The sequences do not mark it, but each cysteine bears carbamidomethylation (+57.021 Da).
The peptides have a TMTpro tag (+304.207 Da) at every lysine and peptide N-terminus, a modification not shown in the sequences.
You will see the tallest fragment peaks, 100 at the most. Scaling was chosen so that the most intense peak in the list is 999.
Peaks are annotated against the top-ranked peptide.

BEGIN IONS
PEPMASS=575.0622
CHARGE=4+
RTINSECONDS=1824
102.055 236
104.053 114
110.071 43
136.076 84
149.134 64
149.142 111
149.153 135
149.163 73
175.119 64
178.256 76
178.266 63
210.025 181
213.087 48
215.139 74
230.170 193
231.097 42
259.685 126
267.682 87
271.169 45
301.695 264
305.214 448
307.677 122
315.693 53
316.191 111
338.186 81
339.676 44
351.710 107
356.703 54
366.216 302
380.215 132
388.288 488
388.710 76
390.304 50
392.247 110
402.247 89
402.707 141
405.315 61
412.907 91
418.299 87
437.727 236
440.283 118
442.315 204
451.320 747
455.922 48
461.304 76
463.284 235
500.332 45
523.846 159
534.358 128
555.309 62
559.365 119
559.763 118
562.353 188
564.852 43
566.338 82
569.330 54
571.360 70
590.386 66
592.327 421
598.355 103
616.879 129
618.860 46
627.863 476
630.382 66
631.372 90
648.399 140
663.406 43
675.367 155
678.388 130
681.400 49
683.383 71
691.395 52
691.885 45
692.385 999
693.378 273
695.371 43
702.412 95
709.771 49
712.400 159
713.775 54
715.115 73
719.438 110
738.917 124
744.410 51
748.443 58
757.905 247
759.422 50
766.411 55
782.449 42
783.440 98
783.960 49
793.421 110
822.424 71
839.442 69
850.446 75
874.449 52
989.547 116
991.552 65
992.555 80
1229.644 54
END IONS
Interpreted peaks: {"imm. E": 102.06, "imm. M": 104.05, "cleaved tag": 305.21, "y3^2": 356.70, "b1": 392.25, "y1": 451.32, "b2": 463.28, "y2-CH4SO": 534.36, "b3": 592.33, "y2": 598.36, "b6-H2O^2": 618.86, "b6^2": 627.86, "y3-CH4SO": 648.40, "b4-H2O": 675.37, "b7-H2O^2": 683.38, "internal-EKE": 691.40, "b7^2": 692.39, "b4": 693.38, "y3-NH3": 695.37, "y3": 712.40, "y4-CH4SO": 719.44, "b8^2": 757.91, "y4-NH3": 766.41, "y4": 783.44, "b9^2": 793.42, "b5": 822.42, "b10^2": 850.45}
Best hit: SAETEKEMANM[Oxidation]K (prob. 99%)
Modifications: oxidation on M11; Elemental formula: C78[13C]21H168N18[15N]6O32S2; Error: -1.2 ppm; Explained intensity: 45%; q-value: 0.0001; Neutral mass: 2296.220 Da

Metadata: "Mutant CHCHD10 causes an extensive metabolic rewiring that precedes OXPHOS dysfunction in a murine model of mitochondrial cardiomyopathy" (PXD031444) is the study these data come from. Biological source: Mus musculus. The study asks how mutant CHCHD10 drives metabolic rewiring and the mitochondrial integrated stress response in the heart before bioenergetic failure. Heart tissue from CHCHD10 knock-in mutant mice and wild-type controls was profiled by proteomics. Recorded for this sample: material: heart. Enzymatic digestion was performed using trypsin. The instrument in this experiment was Orbitrap Fusion Lumos; ions were fragmented by HCD.